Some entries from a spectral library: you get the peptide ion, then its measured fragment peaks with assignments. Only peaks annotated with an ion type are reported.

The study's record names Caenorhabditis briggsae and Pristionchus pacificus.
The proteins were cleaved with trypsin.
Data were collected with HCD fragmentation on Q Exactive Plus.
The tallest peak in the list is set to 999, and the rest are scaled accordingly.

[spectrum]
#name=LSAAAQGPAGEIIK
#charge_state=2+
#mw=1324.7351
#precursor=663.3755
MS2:
784.46 / 999 (y8)
983.55 / 442 (y10)
254.15 / 391 (b3-H2O)
727.43 / 372 (y7)
147.11 / 360 (y1)
912.51 / 314 (y9)
895.49 / 302 (y9-NH3)
129.10 / 296 (y1-H2O)
199.18 / 278 (II-CO internal)
272.16 / 274 (b3)
301.15 / 239 (SAAA internal)
1054.59 / 218 (y11)
343.20 / 212 (b4)
201.12 / 188 (b2)
183.11 / 178 (b2-H2O)
414.23 / 170 (b5)
230.11 / 164 (SAA internal)
173.13 / 152 (a2)
227.18 / 142 (II internal)
101.07 / 138 (immonium Q)
186.09 / 126 (QG internal)
315.20 / 121 (a4)
200.10 / 112 (AQ internal)
271.14 / 107 (AAQ internal)
258.11 / 104 (AGE internal)
130.09 / 102 (y1-NH3)
Confidence: near certain

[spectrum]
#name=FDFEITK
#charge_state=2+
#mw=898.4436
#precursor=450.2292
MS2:
120.08 / 999 (immonium F)
637.36 / 215 (y5)
752.38 / 201 (y6)
86.10 / 179 (immonium L/I)
235.11 / 164 (a2)
263.10 / 137 (b2)
248.16 / 115 (y2)
147.11 / 65 (y1)
361.25 / 56 (y3)
392.14 / 47 (DFE internal)
129.10 / 46 (y1-H2O)
84.08 / 40 (immonium K-NH3)
277.12 / 37 (FE internal)
490.29 / 36 (y4)
130.09 / 34 (y1-NH3)
230.15 / 24 (y2-H2O)
215.14 / 19 (IT internal)
734.37 / 15 (y6-H2O)
390.20 / 14 (FEI internal)
84.05 / 12 (immonium E-H2O)
74.06 / 10 (immonium T)
Confidence: near certain

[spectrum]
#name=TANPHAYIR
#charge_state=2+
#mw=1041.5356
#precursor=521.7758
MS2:
756.42 / 999 (y6)
378.71 / 983 (y6 2+)
330.18 / 686 (y5 2+)
87.06 / 609 (immonium N)
173.09 / 534 (b2)
145.10 / 487 (a2)
86.10 / 379 (immonium L/I)
435.73 / 373 (y7 2+)
175.12 / 269 (y1)
659.36 / 263 (y5)
74.06 / 212 (a1)
870.46 / 204 (y7)
427.22 / 139 (y7-NH3 2+)
471.25 / 138 (y8 2+)
287.14 / 117 (b3)
110.07 / 115 (immonium H)
Confidence: near certain